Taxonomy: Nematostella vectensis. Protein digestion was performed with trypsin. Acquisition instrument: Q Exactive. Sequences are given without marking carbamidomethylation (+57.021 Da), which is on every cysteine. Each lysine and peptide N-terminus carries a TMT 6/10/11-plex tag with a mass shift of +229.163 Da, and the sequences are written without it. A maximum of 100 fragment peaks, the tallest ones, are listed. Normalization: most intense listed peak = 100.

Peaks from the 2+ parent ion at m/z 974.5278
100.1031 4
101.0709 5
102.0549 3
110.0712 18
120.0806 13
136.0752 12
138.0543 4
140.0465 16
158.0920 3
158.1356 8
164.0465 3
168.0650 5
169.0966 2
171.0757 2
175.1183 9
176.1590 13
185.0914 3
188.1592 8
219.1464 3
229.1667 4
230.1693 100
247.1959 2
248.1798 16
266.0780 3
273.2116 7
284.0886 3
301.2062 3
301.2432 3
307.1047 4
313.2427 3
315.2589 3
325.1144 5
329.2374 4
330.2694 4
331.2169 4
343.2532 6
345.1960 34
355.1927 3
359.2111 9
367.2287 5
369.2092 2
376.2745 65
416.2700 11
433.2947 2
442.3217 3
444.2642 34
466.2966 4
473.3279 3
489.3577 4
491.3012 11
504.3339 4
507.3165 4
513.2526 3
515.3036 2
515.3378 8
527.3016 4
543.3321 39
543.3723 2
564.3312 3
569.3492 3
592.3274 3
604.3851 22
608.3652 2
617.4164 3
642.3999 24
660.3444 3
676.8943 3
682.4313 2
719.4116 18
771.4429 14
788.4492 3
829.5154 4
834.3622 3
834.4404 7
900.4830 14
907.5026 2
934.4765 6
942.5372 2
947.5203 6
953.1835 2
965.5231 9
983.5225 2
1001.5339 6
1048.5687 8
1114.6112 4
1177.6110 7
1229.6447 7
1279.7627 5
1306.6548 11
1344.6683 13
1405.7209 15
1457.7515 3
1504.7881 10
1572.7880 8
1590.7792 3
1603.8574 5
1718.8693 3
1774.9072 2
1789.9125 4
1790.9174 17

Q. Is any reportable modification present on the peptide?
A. No, nothing to report.

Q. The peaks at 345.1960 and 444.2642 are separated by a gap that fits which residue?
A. Measured gap 99.0682 versus residue mass 99.0684: a match to valine (V).

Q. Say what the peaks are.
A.
- y1, 376.2745
- y2, 491.3012
- y3, 604.3851
- y4, 719.4116
- y5, 834.4404
- y6, 947.5203
- y7, 1048.5687
- y8, 1177.6110
- y9, 1306.6548
- y10, 1405.7209
- y11, 1504.7881
- y12, 1603.8574
- b1, 345.1960
- b2, 444.2642
- b3, 543.3321
- b4, 642.3999
- b5, 771.4429
- b6, 900.4830
- b7, 1001.5339
- b8, 1114.6112
- b9, 1229.6447
- b10, 1344.6683
- b11, 1457.7515
- b12, 1572.7880
- b7-H2O, 983.5225
- a2, 416.2700
- a3, 515.3378
- precursor-H2O++, 965.5231
- Imm-E, 102.0549
- whole tag, 230.1693

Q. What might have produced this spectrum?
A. DVVVEETLDDIDK (prob. 99%)

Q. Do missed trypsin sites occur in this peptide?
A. No site was missed.

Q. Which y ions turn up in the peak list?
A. y1, y2, y3, y4, y5, y6, y7, y8, y9, y10, y11 and y12.

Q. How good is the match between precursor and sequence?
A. The expected m/z is 974.5300, making the error -2.2 ppm.

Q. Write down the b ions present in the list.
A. b1, b2, b3, b4, b5, b6, b7, b8, b9, b10, b11 and b12.